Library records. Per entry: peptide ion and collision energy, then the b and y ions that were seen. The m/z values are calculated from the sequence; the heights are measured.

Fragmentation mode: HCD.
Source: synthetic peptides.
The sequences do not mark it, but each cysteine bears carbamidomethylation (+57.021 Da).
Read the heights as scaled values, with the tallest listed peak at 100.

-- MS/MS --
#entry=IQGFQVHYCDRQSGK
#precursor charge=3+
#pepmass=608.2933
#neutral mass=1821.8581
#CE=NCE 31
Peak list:
147.113;4.3 [y1]
204.134;0.8 [y2]
242.150;12.8 [b2]
291.166;1.4 [y3]
299.171;2.1 [b3]
405.716;0.5 [b7(2+)]
507.227;2.7 [y8(2+)]
575.326;6.0 [y5]
575.757;11.1 [y9(2+)]
625.291;7.9 [y10(2+)]
689.320;5.4 [y11(2+)]
690.353;2.3 [y6]
762.854;6.2 [y12(2+)]
791.365;100.0 [y13(2+)]
838.884;1.8 [b14(2+)]
850.384;6.2 [y7]
855.394;19.3 [y14(2+)]
1013.447;10.0 [y8]
1150.506;9.6 [y9]
1249.574;2.3 [y10]

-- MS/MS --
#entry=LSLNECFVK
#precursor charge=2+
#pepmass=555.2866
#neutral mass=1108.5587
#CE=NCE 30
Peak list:
147.113;41.6 [y1]
201.123;70.0 [b2]
246.181;13.3 [y2]
393.250;13.0 [y3]
398.687;2.6 [y6(2+)]
428.250;2.8 [b4]
455.229;15.3 [y7(2+)]
498.745;7.8 [y8(2+)]
553.280;26.6 [y4]
557.293;3.0 [b5]
682.323;36.2 [y5]
796.366;100.0 [y6]
909.450;87.5 [y7]
996.482;94.2 [y8]

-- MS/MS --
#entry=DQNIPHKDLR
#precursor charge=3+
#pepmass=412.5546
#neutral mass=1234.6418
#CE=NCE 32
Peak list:
175.119;14.3 [y1]
244.093;16.4 [b2]
266.166;4.9 [y4(2+)]
288.203;76.7 [y2]
334.696;46.0 [y5(2+)]
358.136;3.7 [b3]
383.222;100.0 [y6(2+)]
403.230;18.4 [y3]
439.764;6.5 [y7(2+)]
471.220;1.1 [b4]
496.785;3.6 [y8(2+)]
531.325;33.5 [y4]
668.384;15.9 [y5]
765.437;49.7 [y6]
878.521;0.6 [y7]

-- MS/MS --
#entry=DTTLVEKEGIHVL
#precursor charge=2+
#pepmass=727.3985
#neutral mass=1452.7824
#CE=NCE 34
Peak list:
132.102;6.1 [y1]
217.082;36.0 [b2]
231.170;27.9 [y2]
318.130;76.7 [b3]
368.229;100.0 [y3]
398.240;4.4 [y7(2+)]
431.214;76.3 [b4]
481.313;4.6 [y4]
530.282;36.6 [b5]
538.335;27.5 [y5]
568.837;10.3 [y10(2+)]
612.317;70.2 [b11(2+)]
619.361;13.1 [y11(2+)]
659.325;17.6 [b6]
661.851;12.7 [b12(2+)]
667.377;27.2 [y6]
669.885;6.4 [y12(2+)]
795.472;44.0 [y7]
916.462;11.6 [b8]
924.515;76.4 [y8]
973.484;36.3 [b9]
1023.583;65.6 [y9]
1086.568;56.1 [b10]
1136.667;22.5 [y10]
1223.627;9.3 [b11]
1237.715;4.7 [y11]

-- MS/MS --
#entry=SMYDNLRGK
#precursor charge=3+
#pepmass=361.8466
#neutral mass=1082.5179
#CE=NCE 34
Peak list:
147.113;100.0 [y1]
204.134;8.6 [y2]
219.080;5.2 [b2]
294.185;14.3 [y5(2+)]
351.698;7.6 [y6(2+)]
360.235;13.1 [y3]
433.230;11.4 [y7(2+)]
473.319;18.8 [y4]
587.362;62.9 [y5]
702.389;97.9 [y6]
865.453;13.6 [y7]

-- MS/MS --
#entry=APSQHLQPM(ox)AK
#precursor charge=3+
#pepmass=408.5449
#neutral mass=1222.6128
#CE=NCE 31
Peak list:
147.113;13.9 [y1]
169.097;17.9 [b2]
218.150;12.1 [y2]
231.623;6.4 [y4(2+)]
352.194;3.6 [y6(2+)]
365.185;6.6 [y3]
420.723;46.9 [y7(2+)]
462.238;100.0 [y4]
484.753;5.0 [y8(2+)]
521.247;5.3 [b5]
528.269;91.0 [y9(2+)]
576.795;39.4 [y10(2+)]
590.297;15.7 [y5]
634.331;3.4 [b6]
703.381;22.3 [y6]
762.389;2.9 [b7]
840.440;17.3 [y7]

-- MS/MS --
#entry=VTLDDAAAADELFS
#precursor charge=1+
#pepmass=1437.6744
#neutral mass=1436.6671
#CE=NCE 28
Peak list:
201.123;7.1 [b2]
544.261;23.7 [b5]
610.272;5.2 [y5]
615.298;41.4 [b6]
681.309;6.6 [y6]
686.336;81.7 [b7]
752.346;14.4 [y7]
757.373;100.0 [b8]
823.383;10.5 [y8]
828.410;55.3 [b9]
943.437;63.0 [b10]
1072.479;81.1 [b11]
1185.563;27.7 [b12]
1332.632;7.2 [b13]

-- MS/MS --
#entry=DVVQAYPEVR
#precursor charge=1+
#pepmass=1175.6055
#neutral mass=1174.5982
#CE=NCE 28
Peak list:
175.119;52.4 [y1]
215.103;4.3 [b2]
274.187;94.8 [y2]
314.171;8.9 [b3]
442.230;13.7 [b4]
500.283;34.7 [y4]
513.267;54.5 [b5]
663.346;13.3 [y5]
676.330;19.5 [b6]
734.383;11.0 [y6]
862.442;4.3 [y7]
902.425;1.1 [b8]
961.510;5.4 [y8]
1001.494;3.0 [b9]
1060.579;100.0 [y9]

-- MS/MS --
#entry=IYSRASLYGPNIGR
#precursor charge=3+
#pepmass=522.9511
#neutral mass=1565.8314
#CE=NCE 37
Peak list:
175.119;17.2 [y1]
232.140;18.6 [y2]
277.155;4.8 [b2]
278.664;30.6 [y5(2+)]
307.174;4.4 [y6(2+)]
345.224;21.1 [y3]
388.706;0.8 [y7(2+)]
459.267;46.0 [y4]
520.288;5.6 [b4]
556.320;59.5 [y5]
591.325;2.6 [b5]
602.333;2.5 [y11(2+)]
611.814;0.8 [b11(2+)]
613.342;100.0 [y6]
645.849;57.8 [y12(2+)]
678.357;40.6 [b6]
727.381;72.0 [y13(2+)]
776.405;32.3 [y7]
791.441;48.3 [b7]
889.489;3.9 [y8]
954.504;8.3 [b8]
976.521;4.7 [y9]
1011.526;11.4 [b9]
1047.558;8.5 [y10]

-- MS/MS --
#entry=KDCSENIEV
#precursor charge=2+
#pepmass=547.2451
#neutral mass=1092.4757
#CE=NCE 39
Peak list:
118.086;60.4 [y1]
244.129;11.0 [b2]
247.129;6.2 [y2]
310.621;2.0 [b5(2+)]
367.642;1.3 [b6(2+)]
404.160;15.3 [b3]
424.184;5.2 [b7(2+)]
491.192;10.8 [b4]
620.234;36.6 [b5]
734.277;100.0 [b6]
847.361;26.9 [b7]
976.404;4.3 [b8]